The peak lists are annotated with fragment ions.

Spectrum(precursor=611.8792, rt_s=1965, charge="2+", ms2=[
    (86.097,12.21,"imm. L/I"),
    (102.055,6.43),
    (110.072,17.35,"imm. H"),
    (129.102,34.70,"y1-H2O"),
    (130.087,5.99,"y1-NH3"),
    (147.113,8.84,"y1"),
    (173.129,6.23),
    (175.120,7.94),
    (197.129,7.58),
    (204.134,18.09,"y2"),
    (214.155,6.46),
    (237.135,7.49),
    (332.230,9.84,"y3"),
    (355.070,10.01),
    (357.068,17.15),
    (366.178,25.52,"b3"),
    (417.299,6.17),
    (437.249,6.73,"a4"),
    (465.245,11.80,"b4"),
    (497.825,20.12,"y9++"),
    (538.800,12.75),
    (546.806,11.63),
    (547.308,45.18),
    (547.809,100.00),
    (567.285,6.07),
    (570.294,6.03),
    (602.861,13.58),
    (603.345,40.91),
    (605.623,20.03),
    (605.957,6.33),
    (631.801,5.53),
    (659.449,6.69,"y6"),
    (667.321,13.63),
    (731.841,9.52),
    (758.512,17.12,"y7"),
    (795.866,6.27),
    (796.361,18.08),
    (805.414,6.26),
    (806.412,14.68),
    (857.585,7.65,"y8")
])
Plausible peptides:
1. LDHVVTIIKGK (near certain)
Mods: none
Chemical formula: C56H99N15O15
Intensity explained: 33%
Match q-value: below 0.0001
Protein's organism: Mus musculus
Measured neutral mass: 1221.744 Da

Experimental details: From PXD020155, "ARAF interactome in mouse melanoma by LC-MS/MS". Derived from Mus musculus. Sample conditions: strain: NRAS-mutated mouse melanoma cells; material: cultured melanoma cells; medium: HAM F-12 with 10% fetal bovine serum; extract: anti-ARAF immunoprecipitation, on-bead tryptic digest. Digestion was done with trypsin. Acquisition: HCD on Q Exactive HF-X.